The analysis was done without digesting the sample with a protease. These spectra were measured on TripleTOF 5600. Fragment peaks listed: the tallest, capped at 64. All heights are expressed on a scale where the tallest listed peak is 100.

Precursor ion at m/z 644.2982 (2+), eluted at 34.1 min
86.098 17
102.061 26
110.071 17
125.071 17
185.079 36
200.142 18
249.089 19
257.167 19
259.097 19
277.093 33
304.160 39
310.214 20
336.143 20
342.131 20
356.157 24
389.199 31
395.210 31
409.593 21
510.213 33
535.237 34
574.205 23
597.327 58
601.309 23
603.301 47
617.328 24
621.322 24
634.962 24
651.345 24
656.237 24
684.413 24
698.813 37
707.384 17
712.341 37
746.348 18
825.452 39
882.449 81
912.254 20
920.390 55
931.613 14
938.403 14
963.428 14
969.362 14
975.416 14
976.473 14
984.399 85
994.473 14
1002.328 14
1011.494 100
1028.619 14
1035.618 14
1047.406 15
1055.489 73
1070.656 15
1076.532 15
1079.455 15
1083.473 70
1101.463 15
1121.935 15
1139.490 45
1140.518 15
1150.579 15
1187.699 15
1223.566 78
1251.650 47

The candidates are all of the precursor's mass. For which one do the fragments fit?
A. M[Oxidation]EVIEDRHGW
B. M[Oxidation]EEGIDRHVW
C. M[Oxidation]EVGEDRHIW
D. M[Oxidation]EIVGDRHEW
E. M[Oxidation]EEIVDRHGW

Option B, M[Oxidation]EEGIDRHVW.

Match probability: 99%
Interpreted peaks:
86.098,imm(L/I)
110.071,imm(H)
249.089,a2
304.160,y2
597.327,y4
712.341,y5
825.452,y6
882.449,y7
984.399,b8
994.473,y8-NH3
1011.494,y8
1055.489,a9
1083.473,b9
1140.518,y9